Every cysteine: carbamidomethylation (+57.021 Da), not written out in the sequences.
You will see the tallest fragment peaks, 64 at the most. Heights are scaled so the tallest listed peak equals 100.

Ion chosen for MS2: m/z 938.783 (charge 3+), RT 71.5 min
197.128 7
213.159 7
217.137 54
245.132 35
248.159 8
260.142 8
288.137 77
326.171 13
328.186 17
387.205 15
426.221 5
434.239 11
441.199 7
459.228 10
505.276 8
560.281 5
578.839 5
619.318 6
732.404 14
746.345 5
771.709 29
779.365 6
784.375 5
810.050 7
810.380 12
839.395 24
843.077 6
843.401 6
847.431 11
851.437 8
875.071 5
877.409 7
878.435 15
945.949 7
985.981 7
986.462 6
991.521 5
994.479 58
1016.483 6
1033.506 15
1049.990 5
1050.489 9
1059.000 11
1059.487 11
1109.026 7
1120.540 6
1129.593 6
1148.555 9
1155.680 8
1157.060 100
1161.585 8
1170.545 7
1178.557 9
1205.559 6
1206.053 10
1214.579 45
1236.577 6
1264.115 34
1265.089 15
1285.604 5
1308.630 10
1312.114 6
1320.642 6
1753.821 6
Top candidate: not identified
Neutral mass: 2813.327 Da

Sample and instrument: The sample derives from Homo sapiens. HEK293T cells co-transfected (PEI); NP-40 lysis; anti-FLAG (or anti-MYC) immunoprecipitation; urea elution; LC-MS/MS on Q Exactive; Proteome Discoverer searches including GlyGly (ubiquitin remnant) and phospho modifications. Sample conditions: strain: HEK293T; material: cells; genotype: FLAG-KAP1 overexpression. Digestion: trypsin. Acquisition: HCD on Q Exactive.